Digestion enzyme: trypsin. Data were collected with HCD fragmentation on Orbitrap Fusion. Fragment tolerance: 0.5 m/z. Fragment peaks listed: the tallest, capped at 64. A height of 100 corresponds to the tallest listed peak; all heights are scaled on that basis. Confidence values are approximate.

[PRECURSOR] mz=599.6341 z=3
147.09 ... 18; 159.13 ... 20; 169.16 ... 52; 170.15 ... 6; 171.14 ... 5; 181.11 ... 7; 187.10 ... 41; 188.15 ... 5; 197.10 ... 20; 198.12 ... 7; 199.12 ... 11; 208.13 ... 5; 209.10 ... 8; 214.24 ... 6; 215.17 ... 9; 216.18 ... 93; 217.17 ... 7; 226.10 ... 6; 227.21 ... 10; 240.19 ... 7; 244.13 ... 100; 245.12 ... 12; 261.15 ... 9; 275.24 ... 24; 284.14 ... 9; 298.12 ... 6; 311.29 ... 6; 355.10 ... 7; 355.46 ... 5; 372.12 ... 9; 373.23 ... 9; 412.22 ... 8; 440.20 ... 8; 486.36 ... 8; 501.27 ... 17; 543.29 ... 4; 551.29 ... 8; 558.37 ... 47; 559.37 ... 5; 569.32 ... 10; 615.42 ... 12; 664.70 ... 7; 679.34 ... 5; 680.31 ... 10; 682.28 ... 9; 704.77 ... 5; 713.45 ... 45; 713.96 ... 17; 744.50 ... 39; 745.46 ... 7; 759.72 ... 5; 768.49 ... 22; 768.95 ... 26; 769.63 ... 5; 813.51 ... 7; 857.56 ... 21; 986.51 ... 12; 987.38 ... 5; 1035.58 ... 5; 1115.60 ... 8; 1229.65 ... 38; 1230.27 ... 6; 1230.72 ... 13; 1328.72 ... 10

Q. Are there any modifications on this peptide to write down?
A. Negative.

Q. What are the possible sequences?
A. GWQPVNEELWGPEKK
How sure: secure, 98%

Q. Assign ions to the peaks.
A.
- y1, 147.09
- imm W, 159.13
- a2, 216.18
- b2-H2O, 226.10
- b2, 244.13
- y2, 275.24
- b3-NH3, 355.10
- b3, 372.12
- y4, 501.27
- b5-NH3, 551.29
- y5, 558.37
- y5 13C, 559.37
- y10++, 615.42
- b6, 682.28
- y12++, 713.45
- y6, 744.50
- y6 13C, 745.46
- y13-H2O++, 768.49
- y7, 857.56
- y8, 986.51
- y8 13C, 987.38
- b9-H2O, 1035.58
- y9, 1115.60
- y10, 1229.65
- y11, 1328.72

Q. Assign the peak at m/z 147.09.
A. The identity of the m/z 147.09 peak is y1: the last residue (K), charge 1+.

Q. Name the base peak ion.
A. The ion b2 gives the peak at m/z 244.13; it corresponds to the first 2 residues (GW), charge 1+.

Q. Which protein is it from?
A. Uncharacterized protein (AB1Y20_020492, A0AB34JZH5), residues 79 to 93.